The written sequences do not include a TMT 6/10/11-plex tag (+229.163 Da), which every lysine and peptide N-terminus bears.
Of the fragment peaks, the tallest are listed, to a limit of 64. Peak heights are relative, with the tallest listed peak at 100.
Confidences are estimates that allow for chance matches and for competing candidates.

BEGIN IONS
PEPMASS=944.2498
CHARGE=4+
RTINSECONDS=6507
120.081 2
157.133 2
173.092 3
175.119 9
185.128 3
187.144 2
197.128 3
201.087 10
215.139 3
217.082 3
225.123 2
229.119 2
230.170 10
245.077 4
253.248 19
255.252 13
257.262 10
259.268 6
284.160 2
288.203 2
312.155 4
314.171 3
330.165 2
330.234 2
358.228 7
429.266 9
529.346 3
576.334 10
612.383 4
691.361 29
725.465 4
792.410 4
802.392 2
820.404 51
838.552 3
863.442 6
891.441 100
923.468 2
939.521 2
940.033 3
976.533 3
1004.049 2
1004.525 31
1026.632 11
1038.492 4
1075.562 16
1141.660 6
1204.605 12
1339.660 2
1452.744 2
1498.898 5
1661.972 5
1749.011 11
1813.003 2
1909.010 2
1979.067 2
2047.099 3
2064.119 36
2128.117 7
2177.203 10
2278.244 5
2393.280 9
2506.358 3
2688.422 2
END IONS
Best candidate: QAFDEAIAELDTLGEESYKDSTLIM[Oxidation]QLLR (confident)
Modified residues: oxidation on M25
Chemical formula: C160[13C]8H271N37[15N]2O56S
Calculated monoisotopic mass: 3772.9487 Da
Error: +5.7 ppm
Share of listed intensity explained: 85%
Cleavages seen: 14 of 28
Order not shown by the fragments: L10-L13, G14-E16, S17-M25, Q26-L27
Peak identities: immonium F (120.081), internal-AI-CO (157.133), internal-EA-CO (173.092), y1+ (175.119), internal-AI (185.128), internal-TL-CO (187.144), internal-TL-H2O (197.128), internal-EA (201.087), internal-TL (215.139), internal-DT (217.082), internal-LD (229.119), whole tag (230.170), internal-DE (245.077), y2+ (288.203), internal-LDT-H2O (312.155), internal-EAI (314.171), internal-LDT (330.165), a1+ (330.234), b1+ (358.228), b2+ (429.266), y4+ (529.346), b3+ (576.334), y5-CH4SO+ (612.383), b4+ (691.361), y6-CH4SO+ (725.465), a5+ (792.410), b5-H2O+ (802.392), b5+ (820.404), y7-CH4SO+ (838.552), a6+ (863.442), b6+ (891.441), a7+ (976.533), b7+ (1004.525), y9-CH4SO+ (1026.632), b8+ (1075.562), y10-CH4SO+ (1141.660), b9+ (1204.605), y12-CH4SO+ (1661.972), y13-CH4SO+ (1749.011), y13+ (1813.003), y16-CH4SO+ (2064.119), y16+ (2128.117), y17-CH4SO+ (2177.203), y18-CH4SO+ (2278.244), y19-CH4SO+ (2393.280), y20-CH4SO+ (2506.358)

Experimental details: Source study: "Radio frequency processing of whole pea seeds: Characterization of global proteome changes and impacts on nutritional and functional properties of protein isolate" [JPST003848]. The sample material stems from Lathyrus oleraceus subsp. oleraceus. The digestion used trypsin. Acquisition was done on Q Exactive.